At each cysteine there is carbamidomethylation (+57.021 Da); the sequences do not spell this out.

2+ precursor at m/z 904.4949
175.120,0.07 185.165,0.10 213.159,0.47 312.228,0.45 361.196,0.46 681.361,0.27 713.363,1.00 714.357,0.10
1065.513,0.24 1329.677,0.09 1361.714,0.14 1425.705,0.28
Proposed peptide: VLVAPPVM[Oxidation]ELPGLDWR (fairly confident)
PTMs: oxidation on M8 | Elemental formula: C84H134N20O22S | Monoisotopic mass: 1806.9702 Da | Mass error: +2.8 ppm | Share of listed intensity explained: 88% | Bond coverage: 5 of 15 | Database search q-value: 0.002 | From protein: N-ethylammeline chlorohydrolase (RAM_47565, A0A9R0P7W5) | Species: Amycolatopsis mediterranei
Peak labels:
  175.120 y1
  361.196 y2
  1425.705 y12
  713.363 y12²⁺
  213.159 b2
  312.228 b3
  1361.714 y12-CH4SO
  681.361 y12-CH4SO²⁺
  185.165 a2

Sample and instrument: Biological source: Amycolatopsis mediterranei S699. Conditions of this sample: material: cells. For digestion, trypsin was used. Note that the instrument was Q Exactive.